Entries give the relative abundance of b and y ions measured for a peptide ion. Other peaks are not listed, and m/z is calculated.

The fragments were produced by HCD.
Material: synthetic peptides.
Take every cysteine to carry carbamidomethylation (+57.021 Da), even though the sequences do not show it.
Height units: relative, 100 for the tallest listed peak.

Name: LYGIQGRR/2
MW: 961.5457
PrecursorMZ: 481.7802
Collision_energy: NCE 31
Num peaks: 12
175.119 71 y1
277.155 52 b2
315.196 7 y5++
334.176 52 b3
343.706 59 y6++
388.242 7 y3
425.238 100 y7++
447.260 4 b4
516.300 42 y4
686.406 68 y6
788.441 32 b7
849.469 10 y7

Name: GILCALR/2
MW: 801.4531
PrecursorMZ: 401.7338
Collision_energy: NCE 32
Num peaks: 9
171.113 17 b2
175.119 37 y1
260.139 3 y4++
284.197 2 b3
288.203 6 y2
316.681 5 y5++
359.240 30 y3
519.271 90 y4
632.355 100 y5

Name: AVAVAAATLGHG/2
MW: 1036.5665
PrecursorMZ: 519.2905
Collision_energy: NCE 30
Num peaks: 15
171.113 81 b2
213.098 20 y2
242.150 95 b3
270.120 23 y3
341.218 22 b4
383.204 14 y4
398.719 2 y9++
412.255 9 b5
483.293 3 b6
484.251 19 y5
555.289 32 y6
626.326 51 y7
697.363 100 y8
796.431 34 y9
867.468 64 y10

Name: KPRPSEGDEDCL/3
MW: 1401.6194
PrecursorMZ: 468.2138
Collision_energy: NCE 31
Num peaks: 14
132.102 38 y1
226.155 3 b2
292.133 13 y2
348.195 4 b6++
382.256 6 b3
434.220 46 b8++
498.741 44 b9++
556.254 100 b10++
636.270 18 b11++
695.383 7 b6
752.405 5 b7
867.432 14 b8
996.474 7 b9
1111.501 19 b10

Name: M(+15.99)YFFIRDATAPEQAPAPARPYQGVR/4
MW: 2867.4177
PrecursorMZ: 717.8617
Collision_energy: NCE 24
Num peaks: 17
311.106 14 b2
404.560 7 y11+++
458.174 14 b3
546.290 93 y15+++
569.969 14 y16+++
581.273 14 b9++
606.336 79 y11++
641.854 21 y12++
705.884 29 y13++
717.707 86 y20+++
770.405 14 y14++
804.424 14 y22+++
818.931 100 y15++
829.388 7 b14++
853.447 36 y23+++
854.450 21 y16++
1232.577 29 b10

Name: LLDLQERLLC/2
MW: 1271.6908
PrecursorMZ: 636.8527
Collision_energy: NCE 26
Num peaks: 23
179.048 41 y1
227.175 24 b2
292.133 13 y2
342.202 32 b3
405.217 2 y3
434.748 4 b7++
455.286 5 b4
466.255 1 y7++
491.290 7 b8++
523.769 1 y8++
547.832 2 b9++
561.318 10 y4
580.311 4 y9++
583.345 2 b5
690.360 25 y5
712.388 1 b6
818.419 39 y6
868.489 14 b7
931.503 24 y7
981.573 26 b8
1046.530 100 y8
1094.657 36 b9
1159.614 11 y9

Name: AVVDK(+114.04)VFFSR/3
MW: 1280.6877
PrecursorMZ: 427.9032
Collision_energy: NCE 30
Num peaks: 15
171.113 30 b2
175.119 10 y1
262.151 18 y2
270.181 2 b3
278.648 2 y4++
385.208 2 b4
409.219 49 y3
449.251 8 y6++
506.764 8 y7++
556.288 100 y4
627.346 3 b5
655.356 46 y5
726.414 2 b6
897.494 9 y6
1012.521 14 y7